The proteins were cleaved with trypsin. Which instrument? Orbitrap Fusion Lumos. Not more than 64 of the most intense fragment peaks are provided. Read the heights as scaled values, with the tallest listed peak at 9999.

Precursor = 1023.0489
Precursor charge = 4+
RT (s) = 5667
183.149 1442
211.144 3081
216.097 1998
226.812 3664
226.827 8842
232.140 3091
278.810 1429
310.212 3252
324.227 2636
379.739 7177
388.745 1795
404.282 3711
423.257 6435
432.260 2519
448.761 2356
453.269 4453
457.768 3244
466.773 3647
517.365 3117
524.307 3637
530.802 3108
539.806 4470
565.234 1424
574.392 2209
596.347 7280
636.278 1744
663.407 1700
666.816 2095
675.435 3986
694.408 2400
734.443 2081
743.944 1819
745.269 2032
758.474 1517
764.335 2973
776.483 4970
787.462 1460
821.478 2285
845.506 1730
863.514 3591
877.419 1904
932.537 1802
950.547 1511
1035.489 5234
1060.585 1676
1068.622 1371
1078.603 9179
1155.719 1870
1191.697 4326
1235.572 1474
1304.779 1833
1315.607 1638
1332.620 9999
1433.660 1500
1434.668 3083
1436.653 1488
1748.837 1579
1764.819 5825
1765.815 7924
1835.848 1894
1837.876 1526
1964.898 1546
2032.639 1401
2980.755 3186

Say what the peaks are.
232.140: y2, 565.234: y5, 636.278: y6, 764.335: y7, 877.419: y8, 1035.489: y10, 1235.572: y12, 1332.620: y13, 666.816: y13++, 1433.660: y14, 1764.819: y17, 1835.848: y18, 1964.898: y19, 404.282: b1, 517.365: b2, 574.392: b3, 675.435: b4, 776.483: b5, 863.514: b6, 950.547: b7, 1078.603: b8, 1191.697: b9, 1304.779: b10, 758.474: b5-H2O, 845.506: b6-H2O, 932.537: b7-H2O, 1060.585: b8-H2O, 183.149: int. PL-CO, 211.144: int. PL, 216.097: int. SQ, 324.227: int. LPL, 453.269: int. PLLE, 524.307: int. PLLEA, 663.407: int. PLPLLE, 1765.815: y17 13C

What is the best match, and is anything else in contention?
{"(tmtpro)-VLGTTSSQILTVSPLPLLEAPSFTPAEGTLQASMDGR": "99%"}

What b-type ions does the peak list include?
b1, b2, b3, b4, b5, b6, b7, b8, b9 and b10.

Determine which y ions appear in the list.
y2, y5, y6, y7, y8, y10, y12, y13, y14, y17, y18 and y19.